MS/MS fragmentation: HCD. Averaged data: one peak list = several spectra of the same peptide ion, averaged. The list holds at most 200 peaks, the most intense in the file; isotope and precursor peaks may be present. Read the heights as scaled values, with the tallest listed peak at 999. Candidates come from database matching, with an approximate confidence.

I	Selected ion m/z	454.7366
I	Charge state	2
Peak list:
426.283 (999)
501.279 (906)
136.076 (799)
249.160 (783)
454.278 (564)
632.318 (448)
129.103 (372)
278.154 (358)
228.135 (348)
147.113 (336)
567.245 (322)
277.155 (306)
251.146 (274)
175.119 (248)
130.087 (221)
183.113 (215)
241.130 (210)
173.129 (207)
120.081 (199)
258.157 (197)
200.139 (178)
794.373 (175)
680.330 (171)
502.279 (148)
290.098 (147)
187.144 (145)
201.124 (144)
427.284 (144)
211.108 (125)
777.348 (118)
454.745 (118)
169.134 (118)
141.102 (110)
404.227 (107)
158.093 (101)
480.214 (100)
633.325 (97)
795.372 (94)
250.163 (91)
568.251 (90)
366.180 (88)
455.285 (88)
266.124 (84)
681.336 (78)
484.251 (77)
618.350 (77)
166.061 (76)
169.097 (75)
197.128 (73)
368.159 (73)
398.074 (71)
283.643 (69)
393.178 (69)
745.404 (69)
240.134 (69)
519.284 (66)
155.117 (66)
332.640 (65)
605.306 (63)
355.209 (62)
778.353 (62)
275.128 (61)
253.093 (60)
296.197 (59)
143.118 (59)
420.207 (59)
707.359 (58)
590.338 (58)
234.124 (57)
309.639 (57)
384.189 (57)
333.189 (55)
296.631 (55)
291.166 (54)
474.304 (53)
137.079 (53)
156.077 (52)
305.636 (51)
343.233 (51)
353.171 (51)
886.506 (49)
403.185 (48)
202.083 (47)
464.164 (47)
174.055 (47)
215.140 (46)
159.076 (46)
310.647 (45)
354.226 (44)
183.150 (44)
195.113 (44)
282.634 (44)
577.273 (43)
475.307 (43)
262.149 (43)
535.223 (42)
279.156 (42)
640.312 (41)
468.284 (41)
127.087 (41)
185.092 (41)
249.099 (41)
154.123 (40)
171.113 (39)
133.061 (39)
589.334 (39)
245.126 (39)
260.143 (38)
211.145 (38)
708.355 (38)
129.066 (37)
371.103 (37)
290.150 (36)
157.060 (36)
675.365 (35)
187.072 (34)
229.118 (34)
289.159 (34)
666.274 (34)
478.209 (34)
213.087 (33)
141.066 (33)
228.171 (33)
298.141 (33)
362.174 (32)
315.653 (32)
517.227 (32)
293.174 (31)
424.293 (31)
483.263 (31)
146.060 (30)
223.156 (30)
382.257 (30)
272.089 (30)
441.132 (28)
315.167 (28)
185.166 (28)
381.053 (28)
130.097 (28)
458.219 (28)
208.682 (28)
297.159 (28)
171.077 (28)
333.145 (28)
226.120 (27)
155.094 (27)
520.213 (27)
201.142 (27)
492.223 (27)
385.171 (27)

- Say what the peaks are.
  y1 +R 175.12
y2 +S 262.15
y3 +A 333.19
y4 +A 404.23
y5 +P 501.28
y5²⁺ 251.15
y6 +M 632.32
y7 +L 745.40
b2 +YL 277.16
y1-NH3 158.09
y2-NH3 245.13
y5-H2O 483.26
y5-NH3 484.25
a2 249.16
p²⁺ 454.75
int. PAA 240.13
Imm-Y 136.08
Imm-Y+i 137.08
a2+i 250.16
y5+i 502.28
y6+i 633.33

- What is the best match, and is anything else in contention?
  YLMPAASR
Certainty: 99%

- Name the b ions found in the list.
  b2.

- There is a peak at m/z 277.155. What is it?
  m/z 277.155 is labelled b2, which refers to the first 2 residues (YL), charge 1+.

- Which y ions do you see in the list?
  y1, y2, y3, y4, y5, y6 and y7.